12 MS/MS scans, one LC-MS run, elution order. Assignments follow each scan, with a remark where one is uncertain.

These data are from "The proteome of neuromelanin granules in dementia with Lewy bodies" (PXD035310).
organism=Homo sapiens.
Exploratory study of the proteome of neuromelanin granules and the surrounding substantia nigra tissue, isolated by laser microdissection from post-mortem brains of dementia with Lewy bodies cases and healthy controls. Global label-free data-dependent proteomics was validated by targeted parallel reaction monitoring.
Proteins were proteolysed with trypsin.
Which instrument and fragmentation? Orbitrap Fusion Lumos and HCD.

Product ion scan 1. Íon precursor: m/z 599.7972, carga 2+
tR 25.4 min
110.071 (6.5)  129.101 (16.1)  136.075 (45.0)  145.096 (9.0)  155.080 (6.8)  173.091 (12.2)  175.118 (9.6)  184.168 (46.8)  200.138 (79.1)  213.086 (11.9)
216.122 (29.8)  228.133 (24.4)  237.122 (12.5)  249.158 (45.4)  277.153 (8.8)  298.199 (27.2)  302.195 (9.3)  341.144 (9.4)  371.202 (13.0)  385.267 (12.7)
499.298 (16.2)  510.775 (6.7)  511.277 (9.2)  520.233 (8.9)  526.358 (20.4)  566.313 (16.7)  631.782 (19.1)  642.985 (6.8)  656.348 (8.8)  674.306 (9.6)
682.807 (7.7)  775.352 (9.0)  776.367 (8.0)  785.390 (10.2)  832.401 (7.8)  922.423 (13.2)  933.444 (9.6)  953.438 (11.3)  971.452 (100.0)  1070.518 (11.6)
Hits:
#1 [Carbamidomethyl]-AVGEEVWHSK (low)
Measured neutral mass: 1197.580 Da
Fragment matches:
  971.452 y8
  200.138 a2
  228.133 b2
  129.101 y1-H2O
  371.202 y3
  1070.518 y9
  953.438 y8-H2O
  785.390 y6
  656.348 y5
  110.071 immonium H

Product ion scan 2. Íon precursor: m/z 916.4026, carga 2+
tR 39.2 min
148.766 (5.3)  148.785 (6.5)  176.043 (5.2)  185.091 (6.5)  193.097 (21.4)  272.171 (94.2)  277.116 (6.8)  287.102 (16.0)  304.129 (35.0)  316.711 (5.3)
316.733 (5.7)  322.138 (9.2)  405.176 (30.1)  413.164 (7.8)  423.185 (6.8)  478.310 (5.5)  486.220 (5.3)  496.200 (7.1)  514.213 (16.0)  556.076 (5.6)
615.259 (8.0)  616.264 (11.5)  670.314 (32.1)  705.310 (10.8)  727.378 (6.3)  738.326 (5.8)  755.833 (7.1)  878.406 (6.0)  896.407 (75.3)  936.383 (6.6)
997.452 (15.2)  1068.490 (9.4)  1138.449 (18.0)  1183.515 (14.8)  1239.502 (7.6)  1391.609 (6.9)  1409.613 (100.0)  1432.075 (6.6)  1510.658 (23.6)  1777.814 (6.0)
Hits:
#1 [Carbamidomethyl]-YTTPEDATPEPGEDPR (medium)
Measured neutral mass: 1830.791 Da
Fragment matches:
  1409.613 y13
  272.171 y2
  896.407 y8
  304.129 b2-H2O
  670.314 y6
  405.176 b3-H2O
  1510.658 y14
  193.097 a1
  514.213 internal-PEDAT
  997.452 y9
  1183.515 y11
  705.310 y13++
  1068.490 y10
  322.138 b2
  413.164 internal-PEDA
  755.833 y14++
  496.200 internal-PGEDP
  1391.609 y13-H2O
  423.185 b3
  936.383 b8

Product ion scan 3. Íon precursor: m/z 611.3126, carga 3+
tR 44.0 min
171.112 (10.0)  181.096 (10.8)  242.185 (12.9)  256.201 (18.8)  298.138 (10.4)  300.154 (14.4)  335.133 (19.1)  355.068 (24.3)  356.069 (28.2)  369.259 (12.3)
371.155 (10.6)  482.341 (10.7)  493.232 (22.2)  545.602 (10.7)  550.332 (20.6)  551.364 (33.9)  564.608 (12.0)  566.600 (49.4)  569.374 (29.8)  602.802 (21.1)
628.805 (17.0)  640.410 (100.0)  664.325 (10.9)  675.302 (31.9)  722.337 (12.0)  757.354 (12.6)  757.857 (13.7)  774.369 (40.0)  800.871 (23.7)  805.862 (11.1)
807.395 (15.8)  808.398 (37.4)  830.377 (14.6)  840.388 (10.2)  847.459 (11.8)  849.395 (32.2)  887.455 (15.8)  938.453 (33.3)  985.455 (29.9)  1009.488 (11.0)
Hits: no reliable match
Measured neutral mass: 1830.916 Da

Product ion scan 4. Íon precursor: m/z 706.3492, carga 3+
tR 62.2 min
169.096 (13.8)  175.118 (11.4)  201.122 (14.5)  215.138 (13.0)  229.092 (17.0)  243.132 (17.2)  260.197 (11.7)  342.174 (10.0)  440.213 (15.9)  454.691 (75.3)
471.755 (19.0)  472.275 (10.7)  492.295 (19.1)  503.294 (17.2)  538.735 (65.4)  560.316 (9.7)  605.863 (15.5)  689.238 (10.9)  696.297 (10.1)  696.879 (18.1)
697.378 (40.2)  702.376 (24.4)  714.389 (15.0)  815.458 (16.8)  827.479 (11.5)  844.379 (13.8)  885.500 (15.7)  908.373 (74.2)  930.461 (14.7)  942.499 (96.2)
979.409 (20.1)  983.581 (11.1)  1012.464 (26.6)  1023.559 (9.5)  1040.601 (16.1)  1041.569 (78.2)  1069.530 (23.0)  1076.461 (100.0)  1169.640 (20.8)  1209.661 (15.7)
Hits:
#1 [Carbamidomethyl]-KGFIGPGIDVPAPDM[Oxidation]STGER (low)
#2 K[Carbamidomethyl]GFIGPGIDVPAPDM[Oxidation]STGER (very low)
Measured neutral mass: 2116.026 Da
Fragment matches (first sequence):
  1076.461 y10
  942.499 b9
  1041.569 b10
  454.691 y8++
  908.373 y8
  538.735 y10++
  1012.464 y10-CH4SO
  979.409 y9
  471.755 b9++
  503.294 b4
  1209.661 b12
  714.389 b7
  844.379 y8-CH4SO
  169.096 internal-PA
  827.479 b8
  175.118 y1
  696.297 y6
  560.316 b5
  1023.559 b10-H2O

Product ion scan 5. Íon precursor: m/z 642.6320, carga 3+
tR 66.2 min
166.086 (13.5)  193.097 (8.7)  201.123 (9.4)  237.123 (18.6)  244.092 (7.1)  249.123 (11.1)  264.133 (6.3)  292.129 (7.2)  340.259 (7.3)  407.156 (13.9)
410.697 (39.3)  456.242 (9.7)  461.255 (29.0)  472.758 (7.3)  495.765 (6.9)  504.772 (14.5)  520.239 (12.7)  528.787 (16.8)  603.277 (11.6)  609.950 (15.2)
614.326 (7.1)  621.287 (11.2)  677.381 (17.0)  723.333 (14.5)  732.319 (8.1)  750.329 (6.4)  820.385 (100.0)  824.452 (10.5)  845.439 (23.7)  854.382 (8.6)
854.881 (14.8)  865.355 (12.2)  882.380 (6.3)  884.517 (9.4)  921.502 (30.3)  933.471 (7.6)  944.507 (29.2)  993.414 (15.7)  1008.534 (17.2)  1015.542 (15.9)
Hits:
#1 [Carbamidomethyl]-YADLTEDQLPSC[Carbamidomethyl]ESLK (medium)
Measured neutral mass: 1924.874 Da
Fragment matches:
  820.385 y7
  410.697 y7++
  993.414 b8
  723.333 y6
  407.156 b3
  520.239 b4
  865.355 b7
  603.277 b5-H2O
  621.287 b5
  201.123 internal-SL
  193.097 a1
  732.319 b6-H2O
  933.471 y8
  292.129 b2
  244.092 internal-DQ
  750.329 b6
  264.133 a2

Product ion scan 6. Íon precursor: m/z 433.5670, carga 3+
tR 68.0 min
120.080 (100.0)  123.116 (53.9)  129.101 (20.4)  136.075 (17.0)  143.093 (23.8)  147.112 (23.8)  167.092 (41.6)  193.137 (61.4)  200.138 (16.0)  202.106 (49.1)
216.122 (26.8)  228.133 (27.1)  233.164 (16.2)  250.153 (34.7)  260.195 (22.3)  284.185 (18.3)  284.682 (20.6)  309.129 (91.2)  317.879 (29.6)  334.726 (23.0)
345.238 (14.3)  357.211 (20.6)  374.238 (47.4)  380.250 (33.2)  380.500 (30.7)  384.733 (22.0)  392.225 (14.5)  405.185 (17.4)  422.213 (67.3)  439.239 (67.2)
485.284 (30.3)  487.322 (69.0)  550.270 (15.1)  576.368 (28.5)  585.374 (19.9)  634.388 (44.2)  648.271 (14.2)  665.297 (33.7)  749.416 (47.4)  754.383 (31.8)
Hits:
#1 [Carbamidomethyl]-HNLQDFINIK (low)
#2 H[Carbamidomethyl]NLQDFINIK (very low)
Measured neutral mass: 1297.679 Da
Fragment matches (first sequence):
  120.080 immonium F
  309.129 b2
  487.322 y4
  422.213 b3
  439.239 y7++
  749.416 y6
  374.238 y3
  634.388 y5
  167.092 a1
  665.297 b5
  228.133 internal-NL
  147.112 y1
  260.195 y2
  357.211 y3-NH3
  129.101 y1-H2O
  405.185 b3-NH3
  200.138 internal-NL-CO
  550.270 b4
  648.271 b5-NH3

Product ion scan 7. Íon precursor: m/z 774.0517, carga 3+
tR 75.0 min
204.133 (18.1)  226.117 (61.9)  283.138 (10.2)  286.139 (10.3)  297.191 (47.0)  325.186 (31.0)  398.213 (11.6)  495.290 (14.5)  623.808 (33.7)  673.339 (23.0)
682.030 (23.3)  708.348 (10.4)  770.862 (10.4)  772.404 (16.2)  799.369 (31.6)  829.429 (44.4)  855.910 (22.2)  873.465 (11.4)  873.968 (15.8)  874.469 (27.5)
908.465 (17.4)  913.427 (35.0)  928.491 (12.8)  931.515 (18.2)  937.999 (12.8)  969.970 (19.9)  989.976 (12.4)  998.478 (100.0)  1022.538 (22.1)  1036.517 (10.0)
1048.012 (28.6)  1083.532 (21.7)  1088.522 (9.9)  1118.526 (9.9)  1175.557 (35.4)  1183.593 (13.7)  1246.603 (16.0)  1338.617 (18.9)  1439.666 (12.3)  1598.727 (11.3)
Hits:
#1 GPAVGIDLGTTYSC[Carbamidomethyl]VGVFQH[Carbamidomethyl]GK (medium)
Measured neutral mass: 2319.133 Da
Fragment matches:
  998.478 y18++
  226.117 b3
  297.191 a4
  829.429 y7
  1175.557 y10
  913.427 y16++
  799.369 y14++
  325.186 b4
  1048.012 y19++
  673.339 y5
  855.910 y15++
  1083.532 y20++
  969.970 y17++
  1338.617 y11
  204.133 y2
  772.404 y6
  495.290 b6
  928.491 y8
  1439.666 y12
  398.213 y3
  770.862 y13++
  286.139 internal-GID
  1088.522 y9

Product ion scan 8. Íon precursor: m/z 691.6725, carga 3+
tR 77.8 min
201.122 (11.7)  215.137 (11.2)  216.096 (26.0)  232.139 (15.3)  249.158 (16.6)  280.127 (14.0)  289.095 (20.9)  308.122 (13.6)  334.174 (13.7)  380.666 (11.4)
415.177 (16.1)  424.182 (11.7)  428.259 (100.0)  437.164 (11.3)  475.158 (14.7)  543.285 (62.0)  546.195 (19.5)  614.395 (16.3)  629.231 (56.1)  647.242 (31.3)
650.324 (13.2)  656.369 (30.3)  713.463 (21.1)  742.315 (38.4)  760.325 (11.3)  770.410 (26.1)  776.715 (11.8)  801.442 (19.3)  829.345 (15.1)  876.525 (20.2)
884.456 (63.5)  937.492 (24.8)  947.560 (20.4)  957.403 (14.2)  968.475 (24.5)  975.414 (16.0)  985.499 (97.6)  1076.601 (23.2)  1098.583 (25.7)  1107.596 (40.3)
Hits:
#1 [Carbamidomethyl]-AC[Carbamidomethyl]ADATLSQITNNIDPVGR (medium)
Measured neutral mass: 2071.996 Da
Fragment matches:
  428.259 y4
  985.499 y9
  884.456 y8
  543.285 y5
  629.231 b6-H2O
  742.315 b7-H2O
  647.242 b6
  656.369 y6
  770.410 y7
  216.096 internal-SQ
  1098.583 y10
  968.475 y9-NH3
  289.095 b2
  546.195 b5
  975.414 b9
  232.139 y2
  829.345 b8-H2O
  475.158 b4
  957.403 b9-H2O
  201.122 internal-LS
  760.325 b7
  215.137 internal-TL

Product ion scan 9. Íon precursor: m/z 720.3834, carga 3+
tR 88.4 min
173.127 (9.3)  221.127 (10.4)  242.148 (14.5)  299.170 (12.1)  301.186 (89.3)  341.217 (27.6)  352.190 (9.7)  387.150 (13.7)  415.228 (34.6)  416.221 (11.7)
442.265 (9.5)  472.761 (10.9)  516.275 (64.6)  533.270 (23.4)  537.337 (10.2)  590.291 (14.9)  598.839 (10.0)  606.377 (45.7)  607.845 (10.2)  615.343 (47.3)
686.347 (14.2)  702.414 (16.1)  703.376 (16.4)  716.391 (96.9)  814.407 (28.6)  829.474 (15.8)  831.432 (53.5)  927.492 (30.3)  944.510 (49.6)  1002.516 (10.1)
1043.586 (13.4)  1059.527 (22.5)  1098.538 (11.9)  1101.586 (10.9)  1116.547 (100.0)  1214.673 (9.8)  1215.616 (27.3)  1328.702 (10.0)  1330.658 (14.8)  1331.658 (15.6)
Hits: unknown
Measured neutral mass: 2158.128 Da

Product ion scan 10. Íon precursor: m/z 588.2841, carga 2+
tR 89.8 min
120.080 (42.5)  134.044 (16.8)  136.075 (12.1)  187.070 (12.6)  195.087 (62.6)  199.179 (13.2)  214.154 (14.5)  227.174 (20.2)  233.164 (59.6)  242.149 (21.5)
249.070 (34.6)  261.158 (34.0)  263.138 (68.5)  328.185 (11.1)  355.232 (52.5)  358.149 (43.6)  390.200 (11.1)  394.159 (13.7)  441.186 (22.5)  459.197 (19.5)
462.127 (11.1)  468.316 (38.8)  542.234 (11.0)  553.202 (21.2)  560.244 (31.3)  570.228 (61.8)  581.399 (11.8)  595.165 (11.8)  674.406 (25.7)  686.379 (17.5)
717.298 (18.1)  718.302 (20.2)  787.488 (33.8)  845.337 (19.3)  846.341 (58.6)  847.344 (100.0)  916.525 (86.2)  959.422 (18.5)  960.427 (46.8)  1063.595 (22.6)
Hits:
#1 [Carbamidomethyl]-ALLLLC[Carbamidomethyl]GEDD (medium)
Measured neutral mass: 1174.554 Da
Fragment matches:
  355.232 b3
  468.316 b4
  249.070 y2
  242.149 b2
  134.044 y1
  214.154 a2
  581.399 b5
  595.165 y5

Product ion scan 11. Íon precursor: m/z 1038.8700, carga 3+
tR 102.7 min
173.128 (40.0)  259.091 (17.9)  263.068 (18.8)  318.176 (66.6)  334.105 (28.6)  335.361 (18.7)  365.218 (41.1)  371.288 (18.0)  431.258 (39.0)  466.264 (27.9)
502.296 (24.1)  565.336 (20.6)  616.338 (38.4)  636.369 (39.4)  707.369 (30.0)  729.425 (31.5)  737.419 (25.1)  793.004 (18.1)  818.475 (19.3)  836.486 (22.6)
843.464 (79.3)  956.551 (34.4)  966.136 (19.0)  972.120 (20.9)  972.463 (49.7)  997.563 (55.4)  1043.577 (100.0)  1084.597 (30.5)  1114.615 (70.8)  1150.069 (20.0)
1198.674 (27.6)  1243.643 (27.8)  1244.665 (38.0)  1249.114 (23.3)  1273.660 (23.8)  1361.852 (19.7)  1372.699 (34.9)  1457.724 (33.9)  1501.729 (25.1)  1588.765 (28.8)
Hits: no confident match
Measured neutral mass: 3113.588 Da

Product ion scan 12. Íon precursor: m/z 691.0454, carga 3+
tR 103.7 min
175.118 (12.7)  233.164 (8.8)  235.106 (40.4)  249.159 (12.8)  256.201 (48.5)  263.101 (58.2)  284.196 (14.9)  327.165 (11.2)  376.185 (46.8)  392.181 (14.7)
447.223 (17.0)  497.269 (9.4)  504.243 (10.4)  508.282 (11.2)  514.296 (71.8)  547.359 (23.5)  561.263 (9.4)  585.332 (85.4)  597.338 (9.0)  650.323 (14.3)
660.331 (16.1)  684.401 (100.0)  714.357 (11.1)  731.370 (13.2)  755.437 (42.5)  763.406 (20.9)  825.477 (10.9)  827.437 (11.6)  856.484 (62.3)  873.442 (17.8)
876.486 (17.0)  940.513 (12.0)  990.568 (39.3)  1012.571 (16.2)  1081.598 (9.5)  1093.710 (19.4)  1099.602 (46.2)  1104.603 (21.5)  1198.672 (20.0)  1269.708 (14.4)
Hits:
#1 DFLAGGVAAAVSK[Formyl]TAVAPIER (fairly high)
Chemical formula: C92H151N25O29
Theoretical neutral mass: 2070.1110 Da
Cleavages seen: 17 of 20
Protein: ADP/ATP translocase 1 (SLC25A4, P12235)
Measured neutral mass: 2070.114 Da
Fragment matches:
  684.401 y6
  585.332 y5
  514.296 y4
  856.484 y8
  263.101 b2
  376.185 b3
  1099.602 y10
  755.437 y7
  235.106 a2
  1198.672 y11
  873.442 b10
  447.223 b4
  1012.571 y9
  660.331 b7
  1269.708 y12
  650.323 b14-NH3++
  731.370 b8
  175.118 y1
  504.243 b5
  1081.598 y10-H2O
  497.269 y4-NH3
  561.263 b6